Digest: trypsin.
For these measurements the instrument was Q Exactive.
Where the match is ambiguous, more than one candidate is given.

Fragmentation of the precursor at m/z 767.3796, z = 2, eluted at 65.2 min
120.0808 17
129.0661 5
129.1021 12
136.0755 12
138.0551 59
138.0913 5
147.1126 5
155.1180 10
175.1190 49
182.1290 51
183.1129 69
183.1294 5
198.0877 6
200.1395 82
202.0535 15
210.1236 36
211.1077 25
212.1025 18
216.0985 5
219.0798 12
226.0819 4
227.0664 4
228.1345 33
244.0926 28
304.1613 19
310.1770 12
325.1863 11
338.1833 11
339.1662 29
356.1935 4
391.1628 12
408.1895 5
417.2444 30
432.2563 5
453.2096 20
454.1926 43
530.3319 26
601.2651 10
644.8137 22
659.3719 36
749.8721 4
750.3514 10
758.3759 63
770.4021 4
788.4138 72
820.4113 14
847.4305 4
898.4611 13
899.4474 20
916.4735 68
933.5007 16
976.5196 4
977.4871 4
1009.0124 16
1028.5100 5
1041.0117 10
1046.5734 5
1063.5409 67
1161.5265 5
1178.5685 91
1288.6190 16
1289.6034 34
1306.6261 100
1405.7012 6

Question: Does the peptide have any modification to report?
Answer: No, none to report.

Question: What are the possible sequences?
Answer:
1. QVQDFQEEILER (99%)

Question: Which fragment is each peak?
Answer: imm(F) 120.0808, y1 175.1190, a2 200.1395, b2-H2O 210.1236, b2-NH3 211.1077, internal QD-CO 216.0985, b2 228.1345, internal QD 244.0926, y2 304.1613, b3-H2O 338.1833, b3-NH3 339.1662, b3 356.1935, internal QDF 391.1628, y3 417.2444, b4-H2O 453.2096, b4-NH3 454.1926, y4 530.3319, b5-NH3 601.2651, y10-H2O++ 644.8137, y5 659.3719, parent-H2O++ 758.3759, y6-H2O 770.4021, y6 788.4138, y7-H2O 898.4611, y7-NH3 899.4474, y7 916.4735, y8 1063.5409, y9 1178.5685, y10-H2O 1288.6190, y10-NH3 1289.6034, y10 1306.6261, y11 1405.7012

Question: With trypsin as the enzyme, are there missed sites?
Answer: There are none.